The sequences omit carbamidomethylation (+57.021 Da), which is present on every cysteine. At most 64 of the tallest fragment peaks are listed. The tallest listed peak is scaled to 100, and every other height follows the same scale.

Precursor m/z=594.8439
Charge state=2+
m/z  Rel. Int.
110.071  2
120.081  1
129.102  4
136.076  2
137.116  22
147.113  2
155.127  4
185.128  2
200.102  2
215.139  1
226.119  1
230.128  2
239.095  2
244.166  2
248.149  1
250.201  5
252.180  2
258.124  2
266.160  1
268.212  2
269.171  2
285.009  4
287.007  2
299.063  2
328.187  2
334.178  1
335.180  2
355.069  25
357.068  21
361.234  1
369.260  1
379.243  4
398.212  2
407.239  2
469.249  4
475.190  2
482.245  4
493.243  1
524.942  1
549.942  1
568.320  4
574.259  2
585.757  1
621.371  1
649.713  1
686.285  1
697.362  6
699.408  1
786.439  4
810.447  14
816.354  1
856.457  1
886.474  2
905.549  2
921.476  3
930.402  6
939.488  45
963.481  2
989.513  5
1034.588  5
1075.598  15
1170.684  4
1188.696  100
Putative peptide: LK(+8)ELEVAEGGK(+8)
Reliability: confident
Other contenders: none close
Mods: a heavy SILAC label on K2 and a heavy SILAC label on K11
Theoretical neutral mass: 1187.6733 Da
Mass error: -0.0 ppm
Share of listed intensity explained: 36%
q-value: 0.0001
Species: Homo sapiens
Order not fixed by the main ion series: none
Annotated peaks: 939.49: y9+, 137.12: y1-H2O+, 1075.60: y10+, 810.45: y8+, 697.36: y7+, 250.20: b2+, 379.24: b3+, 568.32: y6+, 469.25: y5+, 155.13: y1+, 921.48: y9-H2O+, 269.17: y3+, 398.21: y4+, 361.23: b3-H2O+, 621.37: b5+

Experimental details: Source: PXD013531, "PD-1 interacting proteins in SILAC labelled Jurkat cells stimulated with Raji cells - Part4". The sample originates from Homo sapiens. The proteins were cleaved with trypsin. Which instrument? Orbitrap Fusion Lumos. The peak lists were processed by MaxQuant, which moves fragments of known charge to their 1+ m/z.